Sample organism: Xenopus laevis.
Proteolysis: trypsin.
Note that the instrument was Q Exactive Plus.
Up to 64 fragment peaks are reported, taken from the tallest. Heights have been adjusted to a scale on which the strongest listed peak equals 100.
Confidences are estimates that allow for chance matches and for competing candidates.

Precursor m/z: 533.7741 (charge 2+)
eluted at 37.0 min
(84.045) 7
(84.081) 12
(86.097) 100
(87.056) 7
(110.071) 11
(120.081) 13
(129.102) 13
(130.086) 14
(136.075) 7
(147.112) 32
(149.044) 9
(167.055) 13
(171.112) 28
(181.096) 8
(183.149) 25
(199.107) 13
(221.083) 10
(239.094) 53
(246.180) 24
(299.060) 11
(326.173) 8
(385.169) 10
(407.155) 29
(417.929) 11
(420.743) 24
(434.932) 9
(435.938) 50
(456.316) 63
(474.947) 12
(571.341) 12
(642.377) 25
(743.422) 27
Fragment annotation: 84.05 [a1] | 84.08 [imm. K-NH3] | 86.10 [imm. L/I] | 129.10 [y1-H2O] | 130.09 [y1-NH3] | 147.11 [y1] | 171.11 [int. PT-CO] | 181.10 [int. PT-H2O] | 199.11 [int. PT] | 246.18 [y2] | 385.17 [int. DPTA] | 407.16 [b4-H2O] | 420.74 [y8^2] | 456.32 [y4] | 571.34 [y5] | 642.38 [y6] | 743.42 [y7]
Ranking:
* (-17.03)-QDPTADPIVK (99%)
PTMs: cyclisation to pyroglutamate on the N-terminus
Molecular formula: C47H75N11O17
Monoisotopic mass: 1065.5342 Da
Mass error: -0.6 ppm
Backbone bonds with an ion: 7 of 9
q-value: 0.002
Stretches of unproven order: Q1-D2, P7-I8